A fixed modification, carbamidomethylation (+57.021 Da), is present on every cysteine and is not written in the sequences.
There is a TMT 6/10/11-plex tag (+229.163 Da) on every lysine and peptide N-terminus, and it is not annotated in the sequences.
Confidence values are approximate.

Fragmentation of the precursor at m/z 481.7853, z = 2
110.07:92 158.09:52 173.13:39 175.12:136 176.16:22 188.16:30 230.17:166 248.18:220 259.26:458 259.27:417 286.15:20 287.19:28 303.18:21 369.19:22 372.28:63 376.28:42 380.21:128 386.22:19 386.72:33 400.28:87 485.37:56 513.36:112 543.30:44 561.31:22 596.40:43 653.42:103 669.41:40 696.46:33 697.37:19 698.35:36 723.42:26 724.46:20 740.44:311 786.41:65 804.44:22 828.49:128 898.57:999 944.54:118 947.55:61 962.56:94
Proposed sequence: GLLM(+15.99)GAR
Estimated confidence: 0.90
Modified residues: oxidation on M4; Explained intensity: 23%; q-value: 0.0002; Protein: Protein YloV (yloV, O34751); Neutral mass: 961.556 Da
Fragment annotation:
158.09: y1-NH3
175.12: y1
230.17: intact tag
286.15: y3-NH3
287.19: b1
303.18: y3
372.28: a2
386.22: y4-CH4SO
400.28: b2
485.37: a3
513.36: b3
596.40: b4-CH4SO
653.42: b5-CH4SO
724.46: b6-CH4SO
962.56: prec

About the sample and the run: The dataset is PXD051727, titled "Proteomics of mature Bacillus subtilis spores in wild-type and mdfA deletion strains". Sample source (organism): Bacillus subtilis PY79. The sample: strain: PY79; material: mature spores; extract: high pH reversed-phase peptide fraction; fraction: 8. The sample was digested using trypsin. Mass spectrometer used: Orbitrap Fusion.